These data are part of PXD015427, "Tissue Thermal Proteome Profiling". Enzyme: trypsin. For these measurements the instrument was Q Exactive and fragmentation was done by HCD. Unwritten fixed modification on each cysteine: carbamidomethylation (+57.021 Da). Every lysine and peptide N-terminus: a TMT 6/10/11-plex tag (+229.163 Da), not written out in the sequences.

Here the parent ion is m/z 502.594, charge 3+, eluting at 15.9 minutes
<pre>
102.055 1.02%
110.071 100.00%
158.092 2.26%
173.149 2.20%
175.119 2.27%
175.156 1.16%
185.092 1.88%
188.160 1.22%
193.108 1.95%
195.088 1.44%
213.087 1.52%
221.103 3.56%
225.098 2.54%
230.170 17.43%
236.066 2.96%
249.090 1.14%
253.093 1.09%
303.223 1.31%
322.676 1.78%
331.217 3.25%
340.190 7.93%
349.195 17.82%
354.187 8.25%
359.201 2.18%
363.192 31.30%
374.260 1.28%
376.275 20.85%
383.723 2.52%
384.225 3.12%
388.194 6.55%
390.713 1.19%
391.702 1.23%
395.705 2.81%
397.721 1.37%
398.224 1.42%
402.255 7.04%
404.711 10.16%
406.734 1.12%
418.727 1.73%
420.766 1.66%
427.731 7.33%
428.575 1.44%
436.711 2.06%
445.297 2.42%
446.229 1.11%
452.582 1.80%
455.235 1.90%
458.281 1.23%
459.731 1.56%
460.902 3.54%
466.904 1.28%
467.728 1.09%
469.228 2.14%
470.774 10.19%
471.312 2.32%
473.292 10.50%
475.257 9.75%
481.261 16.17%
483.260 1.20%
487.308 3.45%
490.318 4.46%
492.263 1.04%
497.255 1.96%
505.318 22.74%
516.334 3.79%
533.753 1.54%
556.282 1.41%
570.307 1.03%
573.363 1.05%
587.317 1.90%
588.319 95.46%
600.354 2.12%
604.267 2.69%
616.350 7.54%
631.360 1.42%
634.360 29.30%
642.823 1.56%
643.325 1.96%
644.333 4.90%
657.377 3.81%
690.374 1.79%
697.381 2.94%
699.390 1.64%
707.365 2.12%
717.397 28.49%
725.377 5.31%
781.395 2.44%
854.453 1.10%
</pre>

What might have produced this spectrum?
TAADHM[+15.9949]EEK 0.99

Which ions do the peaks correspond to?
imm E (102.06); imm H (110.07); int. DH-CO (225.10); whole tag (230.17); int. DH (253.09); a_1 (303.22); b_1 (331.22); b_5-H2O^2 (354.19); b_5^2 (363.19); a_2 (374.26); y_1 (376.28); b_2 (402.26); y_5-CH4SO^2 (427.73); b_6^2 (436.71); a_3 (445.30); y_5^2 (459.73); b_3 (473.29); p-CH4SO^3 (481.26); y_2-H2O (487.31); y_2 (505.32); b_4-H2O (570.31); b_4 (588.32); y_3-H2O (616.35); y_3 (634.36); a_5 (697.38); b_5-H2O (707.37); y_4-CH4SO (717.40); b_5 (725.38); y_4 (781.40); y_5-CH4SO (854.45)

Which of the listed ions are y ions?
y1, y2, y3, y4 and y5.

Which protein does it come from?
Rab GTPase-binding effector protein 1 (Rabep1, O35550), residues 693 to 701.

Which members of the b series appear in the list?
b1, b2, b3, b4, b5 and b6.

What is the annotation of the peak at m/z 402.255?
The peak at m/z 402.255 belongs to b_2, i.e. the first 2 residues (TA), charge 1+.